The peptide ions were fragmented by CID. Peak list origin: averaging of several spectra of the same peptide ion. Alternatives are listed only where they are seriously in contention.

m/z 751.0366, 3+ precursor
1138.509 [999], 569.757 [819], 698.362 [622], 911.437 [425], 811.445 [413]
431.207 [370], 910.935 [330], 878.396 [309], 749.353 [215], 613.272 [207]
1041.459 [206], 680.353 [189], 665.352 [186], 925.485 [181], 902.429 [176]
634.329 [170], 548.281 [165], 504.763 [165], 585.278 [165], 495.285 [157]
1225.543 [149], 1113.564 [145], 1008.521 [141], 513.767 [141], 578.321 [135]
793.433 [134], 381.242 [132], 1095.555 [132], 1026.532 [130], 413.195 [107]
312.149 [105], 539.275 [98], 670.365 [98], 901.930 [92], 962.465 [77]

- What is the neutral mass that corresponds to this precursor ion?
  The neutral mass is 2250.088 Da, from (m/z − 1.00728) × 3.

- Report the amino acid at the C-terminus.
  K = lysine.

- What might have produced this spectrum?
  LSETPGLINTSPYEDGWMIK (99%)

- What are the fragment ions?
    312.149 b3-H2O
  381.242 int(PGLI)
  413.195 b4-H2O
  431.207 b4
  495.285 int(PGLIN)
  569.757 y9^2
  585.278 b6
  613.272 y10^2
  634.329 y5
  670.365 a7
  680.353 b7-H2O
  698.362 b7
  749.353 y6
  793.433 b8-H2O
  811.445 b8
  878.396 y7
  901.930 y16-H2O^2
  902.429 y16-NH3^2
  910.935 y16^2
  911.437 y16^2 isotope
  925.485 b9
  1008.521 b10-H2O
  1026.532 b10
  1041.459 y8
  1095.555 b11-H2O
  1113.564 b11
  1138.509 y9
  1225.543 y10

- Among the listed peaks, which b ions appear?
  b4, b6, b7, b8, b9, b10 and b11.

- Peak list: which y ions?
  y5, y6, y7, y8, y9, y10 and y16.